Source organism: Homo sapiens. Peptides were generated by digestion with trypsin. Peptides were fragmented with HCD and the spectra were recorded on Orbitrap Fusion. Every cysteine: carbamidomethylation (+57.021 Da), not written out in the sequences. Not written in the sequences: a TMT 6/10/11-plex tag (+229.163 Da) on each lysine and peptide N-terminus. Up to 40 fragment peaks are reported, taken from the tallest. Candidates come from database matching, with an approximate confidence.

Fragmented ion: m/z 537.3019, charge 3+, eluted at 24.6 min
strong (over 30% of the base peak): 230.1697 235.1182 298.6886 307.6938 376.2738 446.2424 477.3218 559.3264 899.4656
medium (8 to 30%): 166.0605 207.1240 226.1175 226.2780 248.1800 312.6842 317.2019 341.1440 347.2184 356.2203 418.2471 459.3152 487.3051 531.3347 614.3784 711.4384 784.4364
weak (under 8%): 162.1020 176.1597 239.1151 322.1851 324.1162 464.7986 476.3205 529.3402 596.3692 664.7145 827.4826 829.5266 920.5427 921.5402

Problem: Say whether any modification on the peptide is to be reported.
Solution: No, nothing to report.

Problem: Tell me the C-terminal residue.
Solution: Lysine, K.

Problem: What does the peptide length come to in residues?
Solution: 10 amino acid residues.

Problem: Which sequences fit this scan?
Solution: SELPQDPHTK (confidence 99%)

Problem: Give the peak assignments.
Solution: int(PH-CO) (207.1240) | int(PQ) (226.1175) | intact tag (230.1697) | int(PH) (235.1182) | int(HT) (239.1151) | y3-H2O^2 (298.6886) | y3^2 (307.6938) | b1 (317.2019) | int(PQD) (341.1440) | y4-H2O^2 (347.2184) | y4^2 (356.2203) | y1 (376.2738) | a2 (418.2471) | b2 (446.2424) | y2-H2O (459.3152) | y2 (477.3218) | a3 (531.3347) | b3 (559.3264) | y3-H2O (596.3692) | y3 (614.3784) | y4 (711.4384) | b5 (784.4364) | b6 (899.4656)